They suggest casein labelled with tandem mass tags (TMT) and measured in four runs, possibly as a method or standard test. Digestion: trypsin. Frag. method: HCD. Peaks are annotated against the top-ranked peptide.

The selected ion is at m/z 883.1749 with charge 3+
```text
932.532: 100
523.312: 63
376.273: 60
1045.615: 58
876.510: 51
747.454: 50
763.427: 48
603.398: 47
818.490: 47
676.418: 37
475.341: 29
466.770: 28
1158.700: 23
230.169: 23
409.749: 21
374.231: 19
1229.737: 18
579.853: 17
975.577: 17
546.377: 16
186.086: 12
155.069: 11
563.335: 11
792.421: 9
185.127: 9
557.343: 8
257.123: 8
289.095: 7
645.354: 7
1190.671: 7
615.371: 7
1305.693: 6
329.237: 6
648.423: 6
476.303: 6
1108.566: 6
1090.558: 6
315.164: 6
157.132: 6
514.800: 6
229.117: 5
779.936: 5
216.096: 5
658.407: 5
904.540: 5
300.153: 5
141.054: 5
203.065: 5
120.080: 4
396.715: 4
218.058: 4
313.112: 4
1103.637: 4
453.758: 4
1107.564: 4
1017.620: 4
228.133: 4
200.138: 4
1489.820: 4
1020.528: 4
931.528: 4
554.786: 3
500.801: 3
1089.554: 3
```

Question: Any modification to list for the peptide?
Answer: Yes, it bears a TMT 6/10/11-plex tag on the N-terminus, carbamidomethylation on C17 and a TMT 6/10/11-plex tag on K21.

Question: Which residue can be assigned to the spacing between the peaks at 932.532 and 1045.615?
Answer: The distance between the peaks is 113.083, which fits the residue mass of leucine or isoleucine (L/I), 113.084.

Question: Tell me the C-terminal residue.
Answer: K, lysine.

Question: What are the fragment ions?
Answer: 376.273 y1, 475.341 y2, 546.377 y3, 603.398 y4, 763.427 y5, 876.510 y6, 975.577 y7, 1103.637 y8, 1190.671 y9, 1305.693 y10, 1489.820 y12, 329.237 b1, 476.303 b2, 563.335 b3, 676.418 b4, 747.454 b5, 818.490 b6, 932.532 b7, 1045.615 b8, 1158.700 b9, 1229.737 b10, 658.407 b4-H2O, 648.423 a4, 904.540 a7, 1017.620 a8, 157.132 LA-CO internal, 185.127 LA internal, 186.086 AN internal, 200.138 NL-CO internal, 203.065 DS internal, 216.096 SQ internal, 218.058 C[Carbamidomethyl]G internal, 228.133 NL internal, 229.117 ID internal, 257.123 AAN internal, 289.095 C[Carbamidomethyl]GA internal, 300.153 AID internal, 315.164 SQV internal, 120.080 F immonium, 230.169 cleaved tag

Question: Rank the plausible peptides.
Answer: [TMT6plex]-VFSLAANLIAIDSQVLC[Carbamidomethyl]GAVK[TMT6plex]
Confidence: 99%

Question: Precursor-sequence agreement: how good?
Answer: The deviation from the calculated m/z of 883.1801 is -5.9 ppm.

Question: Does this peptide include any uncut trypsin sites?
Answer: No.

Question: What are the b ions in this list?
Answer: b1, b2, b3, b4, b5, b6, b7, b8, b9 and b10.